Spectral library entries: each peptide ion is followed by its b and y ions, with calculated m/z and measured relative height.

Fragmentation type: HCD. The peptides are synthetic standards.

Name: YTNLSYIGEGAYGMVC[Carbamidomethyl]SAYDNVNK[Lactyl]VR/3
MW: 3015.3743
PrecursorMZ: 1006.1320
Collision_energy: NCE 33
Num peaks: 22
175.119 610 y(1)
265.118 68 b(2)
274.187 314 y(2)
379.161 194 b(3)
474.303 187 y(3)
492.245 120 b(4)
579.277 64 b(5)
588.346 671 y(4)
687.415 241 y(5)
742.341 122 b(6)
801.458 823 y(6)
855.425 161 b(7)
916.485 868 y(7)
1052.975 69 y(18)^2
1079.548 999 y(8)
1138.028 137 y(20)^2
1150.585 504 y(9)
1169.547 126 b(11)
1237.617 737 y(10)
1332.611 63 b(12)
1389.632 147 b(13)
1427.163 631 y(25)^2

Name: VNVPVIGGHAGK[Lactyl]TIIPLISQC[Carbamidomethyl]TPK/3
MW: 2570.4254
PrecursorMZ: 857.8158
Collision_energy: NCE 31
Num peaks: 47
147.113 14 y(1)
214.119 999 b(2)
244.166 109 y(2)
313.187 241 b(3)
345.213 36 y(3)
360.671 1 y(6)^2
410.240 21 b(4)
417.213 1 y(7)^2
472.769 1 b(10)^2
473.755 26 y(8)^2
505.244 4 y(4)
509.308 14 b(5)
578.823 1 y(10)^2
601.338 9 b(12)^2
622.392 18 b(6)
633.302 2 y(5)
651.862 32 b(13)^2
679.414 3 b(7)
685.889 8 y(12)^2
708.404 12 b(14)^2
720.334 14 y(6)
736.435 1 b(8)
764.946 5 b(15)^2
813.472 1 b(16)^2
833.419 28 y(7)
849.977 1 y(15)^2
870.014 1 b(17)^2
873.494 9 b(9)
926.556 1 b(18)^2
944.531 8 b(10)
946.503 56 y(8)
947.017 15 y(17)^2
975.527 8 y(18)^2
1001.553 5 b(11)
1114.117 40 b(21)^2
1156.639 3 y(10)
1179.664 1 y(22)^2
1201.669 14 b(12)
1302.716 16 b(13)
1370.771 2 y(12)
1415.801 15 b(14)
1528.885 27 b(15)
1570.887 1 y(13)
1627.909 6 y(14)
1698.946 1 y(15)
1739.021 1 b(17)
1950.048 1 y(18)

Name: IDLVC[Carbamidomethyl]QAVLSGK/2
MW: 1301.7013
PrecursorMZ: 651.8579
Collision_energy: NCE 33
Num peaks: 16
147.113 173 y(1)
204.134 130 y(2)
229.118 572 b(2)
291.166 359 y(3)
342.202 434 b(3)
404.250 329 y(4)
431.726 85 y(8)^2
441.271 39 b(4)
503.319 160 y(5)
574.356 201 y(6)
702.414 221 y(7)
800.397 29 b(7)
862.445 999 y(8)
961.514 385 y(9)
1074.598 143 y(10)
1189.625 195 y(11)

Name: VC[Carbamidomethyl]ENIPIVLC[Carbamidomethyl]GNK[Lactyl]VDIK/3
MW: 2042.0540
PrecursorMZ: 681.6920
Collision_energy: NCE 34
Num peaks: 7
147.113 431 y(1)
260.197 361 y(2)
375.224 366 y(3)
474.292 250 y(4)
674.408 171 y(5)
788.451 160 y(6)
845.473 999 y(7)

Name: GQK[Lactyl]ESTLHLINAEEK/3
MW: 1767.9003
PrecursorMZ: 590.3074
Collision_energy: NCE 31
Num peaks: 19
147.113 14 y(1)
186.087 12 b(2)
276.155 10 y(2)
352.167 1 b(6)^2
386.203 7 b(3)
476.235 3 y(4)
477.256 9 y(8)^2
515.246 1 b(4)
533.798 2 y(9)^2
590.322 999 b(10)^2
627.838 12 y(11)^2
647.344 1 b(11)^2
692.359 10 y(12)^2
703.326 2 b(6)
703.362 11 y(6)
792.417 17 y(13)^2
816.446 8 y(7)
953.505 6 y(8)
1254.669 1 y(11)

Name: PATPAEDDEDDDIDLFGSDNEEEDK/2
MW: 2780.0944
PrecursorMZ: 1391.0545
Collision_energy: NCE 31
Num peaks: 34
147.113 387 y(1)
169.097 820 b(2)
262.140 369 y(2)
270.145 999 b(3)
391.182 209 y(3)
438.235 61 b(5)
520.225 492 y(4)
567.277 149 b(6)
649.268 209 y(5)
682.304 345 b(7)
763.310 216 y(6)
797.331 218 b(8)
878.337 256 y(7)
928.371 72 y(16)^2
965.369 209 y(8)
1022.391 906 y(9)
1041.401 95 b(10)
1156.428 169 b(11)
1169.459 846 y(10)
1256.486 157 y(22)^2
1271.455 185 b(12)
1282.543 631 y(11)
1307.010 97 y(23)^2
1384.539 24 b(13)
1397.570 799 y(12)
1499.566 111 b(14)
1510.654 61 y(13)
1612.650 22 b(15)
1625.681 108 y(14)
1740.708 110 y(15)
1759.718 121 b(16)
1816.740 105 b(17)
1855.735 19 y(16)
1984.778 121 y(17)

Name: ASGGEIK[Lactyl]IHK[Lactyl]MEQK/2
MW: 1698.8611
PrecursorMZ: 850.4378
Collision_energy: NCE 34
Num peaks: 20
147.113 200 y(1)
159.076 98 b(2)
275.171 297 y(2)
402.162 286 b(5)
404.214 183 y(3)
515.246 114 b(6)
535.254 414 y(4)
593.318 104 y(8)^2
649.860 138 y(9)^2
715.362 159 b(7)
735.371 546 y(5)
771.403 174 y(12)^2
814.919 149 y(13)^2
872.429 999 y(6)
965.505 144 b(9)
985.514 552 y(7)
1165.621 134 b(10)
1185.630 587 y(8)
1296.662 122 b(11)
1298.714 184 y(9)

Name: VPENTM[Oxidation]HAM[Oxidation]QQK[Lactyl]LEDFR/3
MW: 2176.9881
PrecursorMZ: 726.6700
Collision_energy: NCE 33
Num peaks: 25
175.119 158 y(1)
197.128 91 b(2)
322.187 999 y(2)
326.171 21 b(3)
413.182 29 b(7)^2
437.214 124 y(3)
440.214 28 b(4)
448.700 31 b(8)^2
566.257 185 y(4)
586.247 13 b(10)^2
679.341 320 y(5)
688.297 77 b(6)
745.856 58 y(11)^2
869.898 36 y(13)^2
879.457 268 y(6)
896.393 24 b(8)
926.919 69 y(14)^2
991.441 58 y(15)^2
1007.516 124 y(7)
1039.967 78 y(16)^2
1043.428 17 b(9)
1135.574 113 y(8)
1282.610 70 y(9)
1353.647 55 y(10)
1490.706 35 y(11)

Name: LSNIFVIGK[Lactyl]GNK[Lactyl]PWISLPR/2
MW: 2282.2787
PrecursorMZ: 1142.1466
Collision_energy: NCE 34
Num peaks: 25
175.119 104 y(1)
201.123 43 b(2)
272.172 339 y(2)
315.166 487 b(3)
385.256 122 y(3)
428.250 185 b(4)
472.288 412 y(4)
575.319 125 b(5)
585.372 114 y(5)
674.387 147 b(6)
771.451 37 y(6)
787.471 23 b(7)
868.504 700 y(7)
1044.609 19 b(9)
1068.620 126 y(8)
1101.630 12 b(10)
1182.663 118 y(9)
1215.673 8 b(11)
1239.684 605 y(10)
1415.789 13 b(12)
1439.801 224 y(11)
1496.822 999 y(12)
1609.906 598 y(13)
1708.974 212 y(14)
1856.043 118 y(15)

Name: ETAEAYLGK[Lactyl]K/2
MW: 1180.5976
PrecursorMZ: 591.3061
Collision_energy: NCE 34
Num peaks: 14
147.113 161 y(1)
231.098 128 b(2)
302.135 75 b(3)
347.229 253 y(2)
404.250 999 y(3)
431.177 22 b(4)
502.214 21 b(5)
517.334 711 y(4)
665.278 18 b(6)
680.398 756 y(5)
751.435 919 y(6)
880.477 385 y(7)
951.515 521 y(8)
1052.562 42 y(9)

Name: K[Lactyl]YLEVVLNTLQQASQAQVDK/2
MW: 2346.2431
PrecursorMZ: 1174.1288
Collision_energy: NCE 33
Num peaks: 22
147.113 170 y(1)
262.140 232 y(2)
361.208 250 y(3)
364.187 999 b(2)
477.271 993 b(3)
489.267 222 y(4)
560.304 443 y(5)
606.313 488 b(4)
687.387 76 b(11)^2
688.362 172 y(6)
705.382 283 b(5)
775.394 533 y(7)
804.450 116 b(6)
846.432 359 y(8)
974.490 193 y(9)
1102.549 197 y(10)
1215.633 181 y(11)
1316.680 185 y(12)
1430.723 346 y(13)
1543.807 257 y(14)
1642.876 182 y(15)
1741.944 46 y(16)

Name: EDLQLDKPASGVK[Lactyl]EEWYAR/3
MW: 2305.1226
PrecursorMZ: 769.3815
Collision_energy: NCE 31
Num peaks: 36
175.119 669 y(1)
245.077 540 b(2)
246.156 258 y(2)
358.161 113 b(3)
409.219 333 y(3)
486.219 176 b(4)
527.254 195 y(7)^2
576.788 24 y(8)^2
595.299 500 y(4)
599.304 60 b(5)
605.299 57 y(9)^2
714.330 86 b(6)
724.341 637 y(5)
732.859 592 y(12)^2
796.907 222 y(13)^2
842.425 27 b(7)
853.384 999 y(6)
854.420 655 y(14)^2
856.423 91 b(15)^2
910.963 560 y(15)^2
949.463 11 b(16)^2
974.992 181 y(16)^2
1010.515 12 b(9)
1031.534 46 y(17)^2
1053.500 512 y(7)
1089.047 15 y(18)^2
1097.547 18 b(10)
1152.568 54 y(8)
1154.569 15 b(11)
1209.590 31 y(9)
1253.637 115 b(12)
1296.622 186 y(10)
1367.659 64 y(11)
1464.712 417 y(12)
1592.807 45 y(13)
1711.839 5 b(15)

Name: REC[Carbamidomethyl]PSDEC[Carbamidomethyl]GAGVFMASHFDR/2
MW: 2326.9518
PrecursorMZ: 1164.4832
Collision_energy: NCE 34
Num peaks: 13
175.119 975 y(1)
286.151 130 b(2)
446.182 108 b(3)
661.305 86 y(5)
745.293 999 b(6)
874.336 134 b(7)
1010.451 103 y(8)
1077.427 133 b(19)^2
1219.447 84 b(11)
1294.600 89 y(12)
1318.515 124 b(12)
1454.630 102 y(13)
1583.673 386 y(14)